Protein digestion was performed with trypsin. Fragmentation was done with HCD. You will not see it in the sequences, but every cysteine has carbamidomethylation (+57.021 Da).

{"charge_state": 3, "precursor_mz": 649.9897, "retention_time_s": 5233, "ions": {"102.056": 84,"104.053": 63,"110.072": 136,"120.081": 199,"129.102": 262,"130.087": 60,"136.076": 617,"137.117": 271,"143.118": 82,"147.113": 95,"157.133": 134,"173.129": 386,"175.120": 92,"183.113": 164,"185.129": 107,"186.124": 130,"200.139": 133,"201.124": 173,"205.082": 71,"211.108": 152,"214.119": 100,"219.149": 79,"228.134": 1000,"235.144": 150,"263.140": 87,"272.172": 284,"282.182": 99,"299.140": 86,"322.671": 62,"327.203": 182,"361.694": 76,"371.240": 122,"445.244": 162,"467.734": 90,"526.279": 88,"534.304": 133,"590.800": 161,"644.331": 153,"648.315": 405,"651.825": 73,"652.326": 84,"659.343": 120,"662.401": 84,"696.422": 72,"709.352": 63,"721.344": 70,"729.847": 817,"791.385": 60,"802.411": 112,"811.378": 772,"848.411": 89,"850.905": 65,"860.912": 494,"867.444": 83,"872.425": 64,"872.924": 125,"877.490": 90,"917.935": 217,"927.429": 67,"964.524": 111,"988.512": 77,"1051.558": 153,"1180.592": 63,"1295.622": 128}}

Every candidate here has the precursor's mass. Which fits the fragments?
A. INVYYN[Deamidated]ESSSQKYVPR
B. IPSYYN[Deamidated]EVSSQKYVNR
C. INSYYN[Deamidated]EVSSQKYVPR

Choose A, INVYYN[Deamidated]ESSSQKYVPR.

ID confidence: very strong
Peak assignments:
| m/z | ion |
|---|---|
| 228.134 | b2 |
| 729.847 | y12²⁺ |
| 811.378 | y13²⁺ |
| 136.076 | Imm-Y |
| 860.912 | y14²⁺ |
| 648.315 | y11²⁺ |
| 272.172 | y2 |
| 917.935 | y15²⁺ |
| 327.203 | b3 |
| 590.800 | y10²⁺ |
| 1051.558 | y9 |
| 211.108 | b2-NH3 |
| 235.144 | int. VY-CO |
| 534.304 | y4 |
| 200.139 | a2 |
| 186.124 | y3²⁺ |
| 1295.622 | y11 |
| 371.240 | y3 |
| 964.524 | y8 |
| 214.119 | int. NV |
| 175.120 | y1 |
| 877.490 | y7 |
| 526.279 | y9²⁺ |
| 263.140 | int. VY |
| 102.056 | Imm-E |
| 662.401 | y5 |
| 1180.592 | y10 |